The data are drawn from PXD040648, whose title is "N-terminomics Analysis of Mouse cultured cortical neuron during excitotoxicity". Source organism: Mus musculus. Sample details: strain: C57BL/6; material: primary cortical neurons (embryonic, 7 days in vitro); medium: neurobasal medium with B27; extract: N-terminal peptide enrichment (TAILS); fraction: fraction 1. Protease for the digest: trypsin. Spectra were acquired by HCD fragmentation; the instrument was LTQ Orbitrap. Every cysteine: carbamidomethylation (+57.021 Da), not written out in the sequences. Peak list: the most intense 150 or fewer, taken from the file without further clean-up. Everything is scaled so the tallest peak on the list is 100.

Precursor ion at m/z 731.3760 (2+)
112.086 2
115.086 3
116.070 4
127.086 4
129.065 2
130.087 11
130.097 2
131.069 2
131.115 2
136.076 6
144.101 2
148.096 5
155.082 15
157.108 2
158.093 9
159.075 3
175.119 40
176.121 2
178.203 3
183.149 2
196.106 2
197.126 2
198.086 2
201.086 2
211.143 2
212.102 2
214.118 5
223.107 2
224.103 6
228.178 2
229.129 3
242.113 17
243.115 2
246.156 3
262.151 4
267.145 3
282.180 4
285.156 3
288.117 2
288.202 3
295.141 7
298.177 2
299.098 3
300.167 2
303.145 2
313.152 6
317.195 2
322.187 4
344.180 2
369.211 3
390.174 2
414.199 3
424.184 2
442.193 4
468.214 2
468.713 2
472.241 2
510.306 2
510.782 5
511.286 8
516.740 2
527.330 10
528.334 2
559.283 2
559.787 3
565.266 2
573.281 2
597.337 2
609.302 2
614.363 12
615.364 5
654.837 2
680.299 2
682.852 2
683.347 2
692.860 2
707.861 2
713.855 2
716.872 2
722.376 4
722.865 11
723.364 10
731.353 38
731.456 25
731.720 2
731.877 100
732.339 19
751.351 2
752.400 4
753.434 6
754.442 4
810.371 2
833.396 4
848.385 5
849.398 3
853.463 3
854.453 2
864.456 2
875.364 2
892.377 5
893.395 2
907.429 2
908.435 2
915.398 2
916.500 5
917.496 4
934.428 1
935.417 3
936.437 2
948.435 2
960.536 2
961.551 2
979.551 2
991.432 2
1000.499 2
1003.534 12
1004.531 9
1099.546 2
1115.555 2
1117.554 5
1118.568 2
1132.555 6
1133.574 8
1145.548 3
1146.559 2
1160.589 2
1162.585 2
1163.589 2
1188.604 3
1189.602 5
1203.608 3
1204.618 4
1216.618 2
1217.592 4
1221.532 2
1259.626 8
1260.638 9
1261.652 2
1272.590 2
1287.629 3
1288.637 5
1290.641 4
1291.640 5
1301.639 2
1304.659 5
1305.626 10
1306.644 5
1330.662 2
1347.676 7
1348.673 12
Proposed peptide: PGSAESYRSPLAAR
ID confidence: 99%
Modifications: none | Mass error: +0.2 ppm | Intensity explained: 42% | Backbone bonds with an ion: 11 of 13 | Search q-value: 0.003 | Protein: Adenylosuccinate lyase (Adsl, P54822) | Location: 7-20 | Protein's organism: Mus musculus | Order taken from the database: S6-R8
Annotation: 175.119 y1; 246.156 y2; 317.195 y3; 527.330 y5; 614.363 y6; 510.782 y9++; 682.852 y13++; 155.082 b2; 242.113 b3; 313.152 b4; 442.193 b5; 848.385 b8; 935.417 b9; 468.214 b9++; 516.740 b10++; 1145.548 b11; 573.281 b11++; 1287.629 b13; 157.108 y1-H2O; 158.093 y1-NH3; 229.129 y2-NH3; 300.167 y3-NH3; 510.306 y5-NH3; 597.337 y6-NH3; 753.434 y7-NH3; 916.500 y8-NH3; 1003.534 y9-NH3; 1203.608 y11-NH3; 1290.641 y12-NH3; 1347.676 y13-NH3; 224.103 b3-H2O; 295.141 b4-H2O; 424.184 b5-H2O; 127.086 a2; 214.118 a3; 285.156 a4; 414.199 a5; 907.429 a9; 722.376 prec-H2O++; 722.865 prec-NH3++; 159.075 int. SA; 183.149 int. PL-CO; 201.086 int. AE; 211.143 int. PL; 282.180 int. PLA; 288.117 int. SAE; 298.177 int. SPL; 369.211 int. SPLA; 112.086 immonium R-NH3; 136.076 immonium Y; 176.121 y1 isotope; 243.115 b3 isotope; 528.334 y5 isotope; 615.364 y6 isotope; 723.364 prec-NH3++ isotope; 754.442 y7-NH3 isotope; 908.435 a9 isotope; 917.496 y8-NH3 isotope; 1004.531 y9-NH3 isotope; 1146.559 b11 isotope; 1204.618 y11-NH3 isotope; 1291.640 y12-NH3 isotope